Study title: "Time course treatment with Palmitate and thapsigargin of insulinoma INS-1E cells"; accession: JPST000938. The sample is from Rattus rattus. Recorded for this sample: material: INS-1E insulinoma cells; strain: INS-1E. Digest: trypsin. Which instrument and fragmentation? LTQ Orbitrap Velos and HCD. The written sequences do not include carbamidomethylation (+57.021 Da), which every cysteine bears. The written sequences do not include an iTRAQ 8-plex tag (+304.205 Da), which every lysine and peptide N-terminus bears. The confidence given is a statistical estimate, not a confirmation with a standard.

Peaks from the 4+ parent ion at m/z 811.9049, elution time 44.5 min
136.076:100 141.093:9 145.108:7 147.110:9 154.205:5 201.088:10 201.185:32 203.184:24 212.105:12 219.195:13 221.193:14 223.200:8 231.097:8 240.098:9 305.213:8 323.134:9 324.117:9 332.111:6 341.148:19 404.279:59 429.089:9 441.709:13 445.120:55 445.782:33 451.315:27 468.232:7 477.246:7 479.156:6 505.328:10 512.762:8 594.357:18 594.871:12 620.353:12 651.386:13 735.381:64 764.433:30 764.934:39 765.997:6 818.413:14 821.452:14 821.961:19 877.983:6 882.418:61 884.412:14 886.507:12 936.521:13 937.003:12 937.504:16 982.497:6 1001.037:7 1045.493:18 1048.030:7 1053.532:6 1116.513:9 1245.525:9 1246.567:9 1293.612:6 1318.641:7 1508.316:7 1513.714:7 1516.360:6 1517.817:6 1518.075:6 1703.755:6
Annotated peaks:
y1 +K: 451.315
y7 2+: 594.357
y8 2+ +N: 651.386
y10 2+ +PE: 764.433
y11 2+ +N: 821.452
b1 +V: 404.279
b2 +T: 505.328
b3 +D: 620.353
b4 +D: 735.381
b5 +M[+15.9949]: 882.418
b6 +Y: 1045.493
b7 +A: 1116.513
b5-CH4SO: 818.413
int(AE): 201.088
int(NP): 212.105
int(TE): 231.097
int(ENP-H2O): 323.134
int(TDD): 332.111
int(ENP): 341.148
Imm-Y: 136.076
tag ion: 305.213
y10 2+ M+1: 764.934
y11 2+ M+1: 821.961
Top candidate: VTDDM[+15.9949]YAEQTENPENPLRCPIK
Confidence: 99%
Modified residues: oxidation on M5; Formula: C124[13C]14H222N36[15N]2O47S2; Monoisotopic mass: 3243.6001 Da; Mass error: -3.0 ppm; Protein match: Glutamine-rich 1 (Qrich1, A0A8I6AW46); Observed mass: 3243.590 Da; Order not shown by the fragments: E8-E11, P13-E14, P16-I21